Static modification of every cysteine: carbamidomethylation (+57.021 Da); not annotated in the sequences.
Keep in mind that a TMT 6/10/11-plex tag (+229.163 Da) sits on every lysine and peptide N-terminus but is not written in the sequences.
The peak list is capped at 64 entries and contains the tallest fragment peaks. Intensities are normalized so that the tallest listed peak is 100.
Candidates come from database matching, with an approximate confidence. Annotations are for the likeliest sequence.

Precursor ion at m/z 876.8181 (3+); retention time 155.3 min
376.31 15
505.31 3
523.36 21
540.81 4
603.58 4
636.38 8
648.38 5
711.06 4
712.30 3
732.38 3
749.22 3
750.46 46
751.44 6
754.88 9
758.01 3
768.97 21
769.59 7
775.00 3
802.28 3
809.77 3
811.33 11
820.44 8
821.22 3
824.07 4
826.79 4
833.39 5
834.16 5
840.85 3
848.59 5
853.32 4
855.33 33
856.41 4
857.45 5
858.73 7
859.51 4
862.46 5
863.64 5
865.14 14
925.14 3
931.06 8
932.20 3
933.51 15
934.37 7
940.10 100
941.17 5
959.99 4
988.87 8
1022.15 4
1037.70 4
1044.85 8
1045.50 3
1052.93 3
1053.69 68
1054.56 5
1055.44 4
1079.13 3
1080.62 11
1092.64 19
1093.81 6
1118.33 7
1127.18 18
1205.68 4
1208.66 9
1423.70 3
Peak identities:
mz,ion
376.31,y1
505.31,y2-H2O
523.36,y2
636.38,y3
648.38,b9++
711.06,y10++
750.46,y4
751.44,y4 13C
768.97,b11++
775.00,y11++
820.44,b5
848.59,y12++
933.51,b6
934.37,b6 13C
940.10,b14++
1053.69,b16++
1080.62,b7
1092.64,y7
1093.81,y7 13C
1127.18,b17++
1205.68,y8
1208.66,b8
1423.70,b10
Match: TINDFLFQSQIDNINLFK (confidence 99%)
Mods: only the fixed ones
Calculated mass: 2627.4365 Da
Share of listed intensity explained: 64%
Bond coverage: 11 of 17
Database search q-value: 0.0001
Order taken from the database: T1-F5, D12-I14

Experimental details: The sample is from Homo sapiens. The sample: fraction: 5. Proteins were digested with trypsin. How were the spectra acquired? On Orbitrap Fusion Lumos, using CID. Fragment tolerance: 0.5 m/z.